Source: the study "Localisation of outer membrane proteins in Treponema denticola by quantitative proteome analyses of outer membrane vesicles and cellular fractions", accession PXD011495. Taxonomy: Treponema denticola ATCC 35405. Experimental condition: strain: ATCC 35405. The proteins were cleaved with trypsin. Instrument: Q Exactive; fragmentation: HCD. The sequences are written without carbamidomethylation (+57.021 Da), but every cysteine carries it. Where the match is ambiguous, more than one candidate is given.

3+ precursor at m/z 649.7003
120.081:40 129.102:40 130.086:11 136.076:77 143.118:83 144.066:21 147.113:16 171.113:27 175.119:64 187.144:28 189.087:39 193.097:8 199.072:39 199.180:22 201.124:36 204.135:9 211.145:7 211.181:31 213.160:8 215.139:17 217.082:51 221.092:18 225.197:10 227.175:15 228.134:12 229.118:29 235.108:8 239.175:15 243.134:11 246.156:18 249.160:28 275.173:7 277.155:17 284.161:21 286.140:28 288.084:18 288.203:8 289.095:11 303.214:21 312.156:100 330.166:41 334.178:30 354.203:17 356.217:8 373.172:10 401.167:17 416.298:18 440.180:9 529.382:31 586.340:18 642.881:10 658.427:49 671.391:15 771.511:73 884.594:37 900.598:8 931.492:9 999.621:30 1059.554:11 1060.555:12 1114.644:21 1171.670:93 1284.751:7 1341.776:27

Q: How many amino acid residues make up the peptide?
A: Residues: 17.

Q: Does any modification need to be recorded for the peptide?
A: No modification to report.

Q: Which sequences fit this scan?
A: DTILYGIGDDILELIKR
Confidence in the match: secure, 99%

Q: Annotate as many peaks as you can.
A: 136.076: immonium Y, 143.118: internal-GI-CO, 171.113: internal-GI, 175.119: y1, 187.144: internal-TI-CO, 189.087: a2, 193.097: internal-YG-CO, 199.072: b2-H2O, 199.180: internal-IL-CO, 201.124: internal-DI-CO, 215.139: internal-TI, 217.082: b2, 221.092: internal-YG, 227.175: internal-IL, 228.134: internal-GIG, 229.118: internal-DI, 243.134: internal-LE, 249.160: internal-LY-CO, 277.155: internal-LY, 286.140: internal-IGD, 288.084: internal-GDD, 303.214: y2, 312.156: b3-H2O, 330.166: b3, 334.178: internal-LYG, 356.217: internal-ILE, 401.167: internal-IGDD, 416.298: y3, 529.382: y4, 586.340: y10++, 642.881: y11++, 658.427: y5, 671.391: y12++, 771.511: y6, 884.594: y7, 999.621: y8, 1114.644: y9, 1171.670: y10, 1284.751: y11, 1341.776: y12

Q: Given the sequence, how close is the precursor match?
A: theoretical_mz=649.6981; error=+3.4 ppm.

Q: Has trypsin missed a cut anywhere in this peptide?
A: Cleavage did not occur after K16; the total is 1.